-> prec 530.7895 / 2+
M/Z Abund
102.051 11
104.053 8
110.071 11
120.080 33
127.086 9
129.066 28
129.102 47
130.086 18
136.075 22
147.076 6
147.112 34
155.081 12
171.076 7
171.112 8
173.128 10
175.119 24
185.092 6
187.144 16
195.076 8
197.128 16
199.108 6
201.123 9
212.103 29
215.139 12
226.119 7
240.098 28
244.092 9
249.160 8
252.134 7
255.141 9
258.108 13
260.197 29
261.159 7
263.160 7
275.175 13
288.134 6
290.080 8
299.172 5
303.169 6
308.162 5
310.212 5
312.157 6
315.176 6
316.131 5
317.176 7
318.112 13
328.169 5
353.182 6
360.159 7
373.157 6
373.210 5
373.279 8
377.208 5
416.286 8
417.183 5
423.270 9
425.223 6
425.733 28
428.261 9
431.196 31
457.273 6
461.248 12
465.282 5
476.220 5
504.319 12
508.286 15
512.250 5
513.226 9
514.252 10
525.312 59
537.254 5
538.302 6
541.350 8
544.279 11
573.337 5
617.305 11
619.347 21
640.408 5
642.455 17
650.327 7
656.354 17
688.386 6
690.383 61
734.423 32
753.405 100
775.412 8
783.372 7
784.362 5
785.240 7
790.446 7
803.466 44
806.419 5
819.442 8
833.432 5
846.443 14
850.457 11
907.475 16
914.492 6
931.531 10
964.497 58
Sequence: EQIADMLLK, 99%
Elemental formula: C46H81N11O15S | Calculated mass: 1059.5634 Da | Precursor error: +1.0 ppm | Share of listed intensity explained: 29% | Bond coverage: 8 of 8 | From protein: Succinate--CoA ligase [ADP-forming] subunit beta, mitochondrial (g.22201, A0A1B6FSU6) | Location: 219-227 | Order taken from the database: none
Ion assignments: M immonium 104.053; y1-H2O 129.102; y1-NH3 130.086; y1 147.112; b2-H2O 240.098; b2 258.108; y2 260.197; internal ADM 318.112; b3-H2O 353.182; internal DML 360.159; y3 373.279; internal IADM 431.196; y4 504.319; y5 619.347; y6 690.383; b7-H2O 783.372; y7 803.466; y8-NH3 914.492; y8 931.531

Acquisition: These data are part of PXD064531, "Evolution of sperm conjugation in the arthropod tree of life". The sample: organism: Cuerna striata; material: spermatostyles (pooled from several males); extract: SDS-PAGE gel slice, in-gel tryptic digest; fraction: gel slice 4. Proteins were cut into peptides with trypsin. Instrument for these spectra: Orbitrap Fusion Lumos.